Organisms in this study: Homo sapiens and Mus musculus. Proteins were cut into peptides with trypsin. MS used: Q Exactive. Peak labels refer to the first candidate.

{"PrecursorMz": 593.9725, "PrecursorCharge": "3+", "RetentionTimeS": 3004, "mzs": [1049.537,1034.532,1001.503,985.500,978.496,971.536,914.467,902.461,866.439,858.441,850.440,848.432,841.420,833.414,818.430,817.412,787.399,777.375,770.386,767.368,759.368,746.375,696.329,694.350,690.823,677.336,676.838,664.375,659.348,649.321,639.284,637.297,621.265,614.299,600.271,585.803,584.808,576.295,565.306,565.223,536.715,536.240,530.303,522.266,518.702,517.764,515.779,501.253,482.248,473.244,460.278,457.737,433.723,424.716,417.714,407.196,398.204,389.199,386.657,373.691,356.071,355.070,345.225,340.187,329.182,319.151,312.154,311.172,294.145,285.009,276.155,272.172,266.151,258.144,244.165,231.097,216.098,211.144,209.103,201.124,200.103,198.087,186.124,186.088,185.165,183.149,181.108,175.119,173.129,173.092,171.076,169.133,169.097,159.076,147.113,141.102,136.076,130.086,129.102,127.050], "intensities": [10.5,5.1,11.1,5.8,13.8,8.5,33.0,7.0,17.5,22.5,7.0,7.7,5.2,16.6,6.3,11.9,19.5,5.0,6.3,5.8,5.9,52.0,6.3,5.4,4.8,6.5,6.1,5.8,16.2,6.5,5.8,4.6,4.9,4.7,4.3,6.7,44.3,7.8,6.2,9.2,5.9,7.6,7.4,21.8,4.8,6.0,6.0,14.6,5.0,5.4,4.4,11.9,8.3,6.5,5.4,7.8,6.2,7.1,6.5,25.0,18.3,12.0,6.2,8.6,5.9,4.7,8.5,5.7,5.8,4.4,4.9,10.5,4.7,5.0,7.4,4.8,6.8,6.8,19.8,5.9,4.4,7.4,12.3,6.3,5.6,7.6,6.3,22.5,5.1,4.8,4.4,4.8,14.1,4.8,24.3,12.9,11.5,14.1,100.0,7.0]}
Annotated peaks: 129.102 [y1-H2O], 130.086 [y1-NH3], 147.113 [y1], 211.144 [b2-NH3], 258.144 [y2-H2O], 266.151 [internal PAP], 276.155 [y2], 340.187 [b3-NH3], 373.691 [y6^2+], 389.199 [b7-H2O^2+], 398.204 [b7^2+], 407.196 [y3], 424.716 [b8-H2O^2+], 433.723 [b8^2+], 457.737 [y8^2+], 473.244 [b9-H2O^2+], 482.248 [b9^2+], 517.764 [b10^2+], 536.240 [y4], 565.306 [b5], 600.271 [internal PLEME], 649.321 [y5], 676.838 [y12^2+], 677.336 [y12^2+ iso1], 694.350 [b6], 746.375 [y6], 817.412 [y7], 848.432 [b8-H2O], 866.439 [b8], 914.467 [y8], 985.500 [y9], 1034.532 [b10]
Possible peptides:
1) VKEAHETAPAPLEMEK	99%
Molecular formula: C77H126N20O26S
Theoretical neutral mass: 1778.8873 Da
Intensity explained: 41%
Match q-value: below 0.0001
Source protein: Very large A-kinase anchor protein (CRYBG3, Q68DQ2)
Protein positions: 1808-1823
Taxon: Homo sapiens
Measured neutral mass: 1778.896 Da
Stretches of unproven order: V1-A4
Probable second peptide in the scan: QSLAQENAGLR (2+), giving 175.119 [y1], 216.098 [b2], 329.182 [b3], 345.225 [y3], 530.303 [y5], 659.348 [y6], 858.441 [y8]